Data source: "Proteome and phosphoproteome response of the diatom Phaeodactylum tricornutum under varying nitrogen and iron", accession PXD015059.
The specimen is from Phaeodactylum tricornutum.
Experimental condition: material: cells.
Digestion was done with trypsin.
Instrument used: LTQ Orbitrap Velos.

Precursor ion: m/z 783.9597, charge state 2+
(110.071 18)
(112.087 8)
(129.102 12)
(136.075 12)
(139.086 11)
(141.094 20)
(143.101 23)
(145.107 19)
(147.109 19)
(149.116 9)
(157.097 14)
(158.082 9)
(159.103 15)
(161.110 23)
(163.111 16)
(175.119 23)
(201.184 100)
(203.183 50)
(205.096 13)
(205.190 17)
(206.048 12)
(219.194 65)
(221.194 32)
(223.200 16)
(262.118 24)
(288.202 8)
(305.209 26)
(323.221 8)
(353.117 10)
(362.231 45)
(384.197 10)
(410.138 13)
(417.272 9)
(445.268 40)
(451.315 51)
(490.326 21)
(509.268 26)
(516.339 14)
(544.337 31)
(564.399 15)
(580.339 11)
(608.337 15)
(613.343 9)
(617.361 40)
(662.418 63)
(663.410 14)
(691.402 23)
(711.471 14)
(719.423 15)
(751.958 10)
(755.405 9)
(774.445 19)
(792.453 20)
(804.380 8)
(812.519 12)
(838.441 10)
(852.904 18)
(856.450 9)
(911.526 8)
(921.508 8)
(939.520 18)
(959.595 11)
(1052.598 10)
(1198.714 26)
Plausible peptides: {"[iTRAQ8plex]-GM[Oxidation]VFTFLK[iTRAQ8plex]": "99%"}
Modified residues: an iTRAQ 8-plex tag on the N-terminus, oxidation on M2 and an iTRAQ 8-plex tag on K8; Share of listed intensity explained: 28%; Bond coverage: 7 of 7; Precursor neutral mass: 1565.905 Da; Specificity: one end was not made by the enzyme; Residues whose order the peaks leave open: none
Peak identities: b1 at 362.231 | b2-CH4SO at 445.268 | y1 at 451.315 | b2 at 509.268 | b3-CH4SO at 544.337 | y2 at 564.399 | a3 at 580.339 | b3 at 608.337 | b4-CH4SO at 691.402 | y3 at 711.471 | parent-CH4SO 2+ at 751.958 | b4 at 755.405 | b5-CH4SO at 792.453 | y4 at 812.519 | b5-H2O at 838.441 | b5 at 856.450 | b6-CH4SO at 939.520 | y5 at 959.595